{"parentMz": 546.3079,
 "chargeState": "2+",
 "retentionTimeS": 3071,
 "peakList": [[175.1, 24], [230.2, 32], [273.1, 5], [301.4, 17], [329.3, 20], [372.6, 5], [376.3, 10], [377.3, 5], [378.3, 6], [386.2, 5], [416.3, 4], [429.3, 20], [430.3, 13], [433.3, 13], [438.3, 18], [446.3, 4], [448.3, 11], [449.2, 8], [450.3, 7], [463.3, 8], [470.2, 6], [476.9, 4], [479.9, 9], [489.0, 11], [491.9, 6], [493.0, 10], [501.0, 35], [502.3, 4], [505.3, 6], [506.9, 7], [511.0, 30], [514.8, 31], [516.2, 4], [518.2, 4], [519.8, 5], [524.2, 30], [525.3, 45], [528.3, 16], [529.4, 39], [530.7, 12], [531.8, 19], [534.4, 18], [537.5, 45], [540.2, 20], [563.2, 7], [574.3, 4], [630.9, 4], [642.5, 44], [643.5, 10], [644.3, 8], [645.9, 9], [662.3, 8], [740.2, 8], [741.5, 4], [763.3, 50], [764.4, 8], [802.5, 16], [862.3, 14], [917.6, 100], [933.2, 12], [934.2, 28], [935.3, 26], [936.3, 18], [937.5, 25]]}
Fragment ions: y1 at 175.1; y4 at 563.2; y5 at 662.3; y6 at 763.3; b1 at 329.3; b2 at 430.3; b3 at 529.4; b4 at 642.5; b5 at 802.5; b6 at 917.6; a1 at 301.4; parent-H2O++ at 537.5; b4 isotope at 643.5; y6 isotope at 764.4
Potential peptides:
  [+229.1629]-VTVLC[+57.0215]DR, 99%
Formula: C43[13C]4H83N12[15N]O14S
Monoisotopic mass: 1090.6008 Da
Matched intensity: 38%
Cleavages seen: 6 of 6
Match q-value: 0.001
Taxon: Homo sapiens

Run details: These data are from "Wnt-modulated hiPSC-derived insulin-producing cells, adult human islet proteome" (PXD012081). The biological source of the sample is Homo sapiens. The sample: run type: fraction series; material: hiPSC-derived pancreatic endocrine cells and adult pancreatic islets (mixed in TMT pool); extract: basic pH reversed-phase peptide fraction. Proteins were proteolysed with trypsin. Mass spectrometer: Orbitrap Fusion. Fragmentation method: CID. Fragment tolerance: 0.5 m/z.